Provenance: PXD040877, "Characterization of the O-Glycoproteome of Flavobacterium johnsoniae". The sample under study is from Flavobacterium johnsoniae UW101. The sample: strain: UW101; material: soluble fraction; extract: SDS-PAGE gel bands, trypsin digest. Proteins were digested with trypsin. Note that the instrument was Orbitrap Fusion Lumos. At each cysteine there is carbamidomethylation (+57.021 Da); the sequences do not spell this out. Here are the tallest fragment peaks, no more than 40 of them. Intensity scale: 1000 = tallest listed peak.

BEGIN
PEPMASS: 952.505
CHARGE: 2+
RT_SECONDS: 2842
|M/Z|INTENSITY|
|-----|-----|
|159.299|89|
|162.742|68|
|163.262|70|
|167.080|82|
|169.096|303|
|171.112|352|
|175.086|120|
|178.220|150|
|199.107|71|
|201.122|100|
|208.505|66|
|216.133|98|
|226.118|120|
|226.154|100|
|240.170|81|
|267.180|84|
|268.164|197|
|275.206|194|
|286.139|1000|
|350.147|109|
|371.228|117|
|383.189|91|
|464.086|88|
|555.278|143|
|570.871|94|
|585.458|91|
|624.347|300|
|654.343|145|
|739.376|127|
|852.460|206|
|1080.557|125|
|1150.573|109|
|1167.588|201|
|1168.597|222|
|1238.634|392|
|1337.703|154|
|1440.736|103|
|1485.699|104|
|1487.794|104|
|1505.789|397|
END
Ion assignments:
275.21 y2
624.35 y4
739.38 y5
852.46 y6
1080.56 y8
1167.59 y9
1238.63 y10
1337.70 y11
1505.79 y13
171.11 b2
286.14 b3
1150.57 y9-NH3
1487.79 y13-H2O
169.10 int(PA)
268.16 int(PAV)
350.15 int(FW[Oxidation])
555.28 int(PAVASE)
1168.60 y9 iso1
Possible sequences:
1. GLDLPAVASEVLDFW[Oxidation]KK (confidence 0.70)
Neutral mass: 1902.995 Da